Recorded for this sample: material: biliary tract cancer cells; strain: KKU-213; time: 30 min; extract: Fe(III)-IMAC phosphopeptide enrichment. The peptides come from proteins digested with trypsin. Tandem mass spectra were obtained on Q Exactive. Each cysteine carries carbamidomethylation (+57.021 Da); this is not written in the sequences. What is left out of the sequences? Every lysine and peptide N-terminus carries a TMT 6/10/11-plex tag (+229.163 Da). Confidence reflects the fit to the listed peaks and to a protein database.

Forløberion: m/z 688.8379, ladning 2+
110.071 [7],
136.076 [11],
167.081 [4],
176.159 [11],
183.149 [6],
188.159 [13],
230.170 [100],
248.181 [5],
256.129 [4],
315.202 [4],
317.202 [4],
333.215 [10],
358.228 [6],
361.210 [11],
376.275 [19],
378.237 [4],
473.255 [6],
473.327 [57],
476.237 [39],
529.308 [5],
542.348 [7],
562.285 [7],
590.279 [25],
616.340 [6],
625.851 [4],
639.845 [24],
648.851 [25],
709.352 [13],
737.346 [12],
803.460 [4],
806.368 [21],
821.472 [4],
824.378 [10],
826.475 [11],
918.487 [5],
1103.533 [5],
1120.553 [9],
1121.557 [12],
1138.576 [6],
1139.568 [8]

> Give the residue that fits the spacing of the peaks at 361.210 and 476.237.
The gap comes to 115.027. The residue that fits is aspartate (D), residue mass 115.027.

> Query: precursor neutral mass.
1375.661 Da, which is the difference m/z − 1.00728 multiplied by 2.

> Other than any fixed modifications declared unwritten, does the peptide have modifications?
Yes, the peptide carries phosphorylation on S5.

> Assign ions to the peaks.
376.275  y1 +K
473.327  y2 +P
361.210  b1 +M
476.237  b2 +D
590.279  b3 +N
737.346  b4 +F
542.348  y3-H3PO4
803.460  y5-H3PO4
918.487  y6-H3PO4
806.368  b5-H3PO4
333.215  a1
562.285  a3
709.352  a4
639.845  prec-H3PO4 2+
230.170  tag ion

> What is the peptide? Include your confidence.
MDNFS(+79.97)PK (secure, 99%)